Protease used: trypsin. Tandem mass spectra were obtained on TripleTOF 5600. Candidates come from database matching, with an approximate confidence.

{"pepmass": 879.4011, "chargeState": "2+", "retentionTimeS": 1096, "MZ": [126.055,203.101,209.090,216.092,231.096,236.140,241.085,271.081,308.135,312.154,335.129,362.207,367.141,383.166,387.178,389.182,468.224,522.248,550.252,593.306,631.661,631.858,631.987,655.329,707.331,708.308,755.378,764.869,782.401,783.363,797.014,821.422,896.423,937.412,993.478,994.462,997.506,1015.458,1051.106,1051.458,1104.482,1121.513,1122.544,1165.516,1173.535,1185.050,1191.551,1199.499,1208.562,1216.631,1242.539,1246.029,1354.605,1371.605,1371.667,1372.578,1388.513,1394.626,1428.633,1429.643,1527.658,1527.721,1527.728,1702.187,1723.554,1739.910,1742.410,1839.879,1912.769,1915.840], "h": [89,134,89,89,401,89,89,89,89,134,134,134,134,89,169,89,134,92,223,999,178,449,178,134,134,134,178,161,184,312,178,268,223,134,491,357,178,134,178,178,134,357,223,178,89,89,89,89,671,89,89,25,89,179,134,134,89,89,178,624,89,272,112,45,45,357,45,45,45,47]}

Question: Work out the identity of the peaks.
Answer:
593.306 → y5+
821.422 → y7+
993.478 → y9+
1121.513 → y10+
1208.562 → y11+
1371.605 → y12+
1428.633 → y13+
1527.721 → y14+
231.096 → b2+
550.252 → b5+
1165.516 → b11+
1104.482 → y10-NH3+
1191.551 → y11-NH3+
1354.605 → y12-NH3+
312.154 → b3-H2O+
203.101 → a2+

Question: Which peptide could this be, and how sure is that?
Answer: TEVGYSQGDLDGPTYR
Confidence in the match: 99%

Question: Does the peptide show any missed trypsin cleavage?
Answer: No.

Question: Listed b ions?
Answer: b2, b5 and b11.